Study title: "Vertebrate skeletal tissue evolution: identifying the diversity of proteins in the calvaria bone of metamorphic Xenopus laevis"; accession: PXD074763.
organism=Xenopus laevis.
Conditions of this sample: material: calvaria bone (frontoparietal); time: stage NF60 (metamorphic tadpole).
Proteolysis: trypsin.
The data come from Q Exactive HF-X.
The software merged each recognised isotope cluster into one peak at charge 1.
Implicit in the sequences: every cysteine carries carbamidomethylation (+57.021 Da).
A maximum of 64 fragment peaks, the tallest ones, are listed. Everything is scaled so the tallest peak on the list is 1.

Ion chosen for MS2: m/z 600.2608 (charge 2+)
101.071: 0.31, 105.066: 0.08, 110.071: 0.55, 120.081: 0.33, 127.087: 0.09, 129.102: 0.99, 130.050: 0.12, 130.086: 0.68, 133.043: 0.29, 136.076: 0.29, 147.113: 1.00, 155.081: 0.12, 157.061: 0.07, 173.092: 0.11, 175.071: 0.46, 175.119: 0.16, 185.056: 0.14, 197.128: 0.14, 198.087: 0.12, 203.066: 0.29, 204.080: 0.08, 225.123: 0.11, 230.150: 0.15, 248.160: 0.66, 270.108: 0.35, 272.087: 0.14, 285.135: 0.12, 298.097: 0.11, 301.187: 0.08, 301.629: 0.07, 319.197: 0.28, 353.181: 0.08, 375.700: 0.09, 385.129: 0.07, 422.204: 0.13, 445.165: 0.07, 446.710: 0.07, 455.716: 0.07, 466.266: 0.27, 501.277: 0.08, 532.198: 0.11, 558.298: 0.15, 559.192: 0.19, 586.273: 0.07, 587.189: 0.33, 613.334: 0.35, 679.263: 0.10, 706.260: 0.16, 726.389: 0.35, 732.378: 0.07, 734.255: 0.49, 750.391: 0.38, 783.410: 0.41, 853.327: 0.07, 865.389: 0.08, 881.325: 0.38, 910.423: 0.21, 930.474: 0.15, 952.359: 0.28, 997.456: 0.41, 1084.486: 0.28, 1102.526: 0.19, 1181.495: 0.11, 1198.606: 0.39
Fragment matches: 147.113 is y1, 248.160 is y2, 319.197 is y3, 466.266 is y4, 613.334 is y5, 750.391 is y6, 375.700 is y6(2+), 910.423 is y7, 455.716 is y7(2+), 997.456 is y8, 1084.486 is y9, 203.066 is b2, 587.189 is b5, 734.255 is b6, 881.325 is b7, 952.359 is b8, 129.102 is y1-H2O, 130.086 is y1-NH3, 230.150 is y2-H2O, 301.187 is y3-H2O, 732.378 is y6-H2O, 446.710 is y7-H2O(2+), 185.056 is b2-H2O, 272.087 is b3-H2O, 175.071 is a2, 559.192 is a5, 706.260 is a6, 853.327 is a7, 155.081 is int(AT-H2O), 173.092 is int(AT), 285.135 is int(HF), 298.097 is int(CH), 385.129 is int(SCH), 445.165 is int(CHF), 532.198 is int(SCHF), 110.071 is immonium H, 120.081 is immonium F, 133.043 is immonium C(cam)
Candidates: {"DSSCHFFATK": "very high, 99%"}
Modified residues: only the fixed ones
Formula: C52H74N14O17S
Theoretical neutral mass: 1198.5077 Da
Mass error: -0.6 ppm
Matched intensity: 72%
Bonds covered: 9 of 9
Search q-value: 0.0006
Specificity: one end was not made by the enzyme
Order not fixed by the main ion series: none